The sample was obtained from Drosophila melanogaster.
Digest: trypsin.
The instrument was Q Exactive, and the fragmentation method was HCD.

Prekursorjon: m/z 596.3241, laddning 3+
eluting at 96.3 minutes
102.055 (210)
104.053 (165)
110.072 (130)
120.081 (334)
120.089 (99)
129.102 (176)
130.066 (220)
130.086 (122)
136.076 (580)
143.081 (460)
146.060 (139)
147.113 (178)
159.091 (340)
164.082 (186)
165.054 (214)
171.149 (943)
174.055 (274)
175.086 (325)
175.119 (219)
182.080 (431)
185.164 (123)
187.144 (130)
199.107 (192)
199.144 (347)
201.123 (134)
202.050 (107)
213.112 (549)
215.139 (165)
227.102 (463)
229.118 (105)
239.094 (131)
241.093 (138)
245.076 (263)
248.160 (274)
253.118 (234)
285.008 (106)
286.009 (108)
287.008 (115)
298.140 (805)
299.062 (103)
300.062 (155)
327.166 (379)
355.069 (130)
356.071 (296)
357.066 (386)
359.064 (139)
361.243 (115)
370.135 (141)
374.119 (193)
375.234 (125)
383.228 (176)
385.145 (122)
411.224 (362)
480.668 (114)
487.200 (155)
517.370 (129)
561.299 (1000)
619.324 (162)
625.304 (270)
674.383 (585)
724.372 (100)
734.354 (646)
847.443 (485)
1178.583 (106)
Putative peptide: VVPEAIMTVIDEELTK
Confidence: 0.99
PTMs: none | Elemental formula: C79H135N17O27S | Error: +4.0 ppm | Explained intensity: 32% | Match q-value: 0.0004 | From protein: Lon protease homolog, mitochondrial (Lon, Q7KUT2) | Protein positions: 470-485 | Observed mass: 1785.950 Da | Order taken from the database: P3-I6, M7-V9
Peak annotations:
- imm. E, 102.055
- imm. M, 104.053
- y1-H2O, 129.102
- y1-NH3, 130.086
- y1, 147.113
- a2, 171.149
- b2, 199.144
- y2, 248.160
- int(PEA), 298.140
- y3, 361.243
- int(DEE), 374.119
- int(PEAI), 411.224
- int(IDEE), 487.200
- y5, 619.324
- y6, 734.354
- y7, 847.443
- y10, 1178.583